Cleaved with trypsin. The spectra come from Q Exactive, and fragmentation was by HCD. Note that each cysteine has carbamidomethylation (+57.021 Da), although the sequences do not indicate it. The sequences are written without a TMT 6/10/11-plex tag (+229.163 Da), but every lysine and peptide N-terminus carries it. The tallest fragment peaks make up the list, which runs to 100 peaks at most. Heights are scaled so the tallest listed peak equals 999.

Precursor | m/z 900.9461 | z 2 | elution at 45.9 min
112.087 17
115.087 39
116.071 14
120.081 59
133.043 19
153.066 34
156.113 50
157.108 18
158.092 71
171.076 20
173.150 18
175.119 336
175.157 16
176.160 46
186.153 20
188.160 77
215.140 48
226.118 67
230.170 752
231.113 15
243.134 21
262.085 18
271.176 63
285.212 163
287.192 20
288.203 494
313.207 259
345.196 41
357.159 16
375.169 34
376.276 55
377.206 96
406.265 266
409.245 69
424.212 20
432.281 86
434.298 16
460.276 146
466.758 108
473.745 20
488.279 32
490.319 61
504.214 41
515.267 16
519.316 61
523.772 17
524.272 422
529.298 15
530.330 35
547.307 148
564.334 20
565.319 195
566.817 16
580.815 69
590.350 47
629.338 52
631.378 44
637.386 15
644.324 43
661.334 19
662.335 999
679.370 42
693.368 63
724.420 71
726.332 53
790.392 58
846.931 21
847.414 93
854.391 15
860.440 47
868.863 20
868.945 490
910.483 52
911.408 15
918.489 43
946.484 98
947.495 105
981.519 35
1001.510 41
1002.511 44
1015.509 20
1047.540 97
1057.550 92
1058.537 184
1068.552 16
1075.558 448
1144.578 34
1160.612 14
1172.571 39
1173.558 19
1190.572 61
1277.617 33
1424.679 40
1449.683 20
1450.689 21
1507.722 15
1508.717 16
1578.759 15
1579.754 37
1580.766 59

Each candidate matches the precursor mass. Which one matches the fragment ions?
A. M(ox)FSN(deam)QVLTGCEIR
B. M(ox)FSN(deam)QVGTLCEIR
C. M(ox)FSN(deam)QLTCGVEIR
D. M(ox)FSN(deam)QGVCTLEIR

D, that is, M(ox)FSN(deam)QGVCTLEIR.

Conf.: 0.99
Annotated peaks: [(112.087, "imm R-NH3"), (120.081, "imm F"), (133.043, "imm C(cam)"), (157.108, "y1-H2O"), (158.092, "y1-NH3"), (175.119, "y1"), (230.170, "tag ion"), (271.176, "y2-NH3"), (288.203, "y2"), (357.159, "CTL-H2O internal"), (375.169, "CTL internal"), (377.206, "b1"), (460.276, "b2-CH4SO"), (504.214, "CTLE internal"), (524.272, "b2"), (530.330, "y4"), (547.307, "b3-CH4SO"), (631.378, "y5"), (662.335, "b4-CH4SO"), (726.332, "b4"), (790.392, "b5-CH4SO"), (847.414, "b6-CH4SO"), (854.391, "b5"), (868.945, "precursor-CH4SO^2"), (911.408, "b6"), (946.484, "b7-CH4SO"), (947.495, "y8"), (1057.550, "y9-H2O"), (1058.537, "y9-NH3"), (1075.558, "y9"), (1172.571, "y10-H2O"), (1173.558, "y10-NH3"), (1190.572, "y10"), (1277.617, "y11"), (1424.679, "y12"), (1449.683, "b11-CH4SO"), (1450.689, "b11-CH4SO isotope")]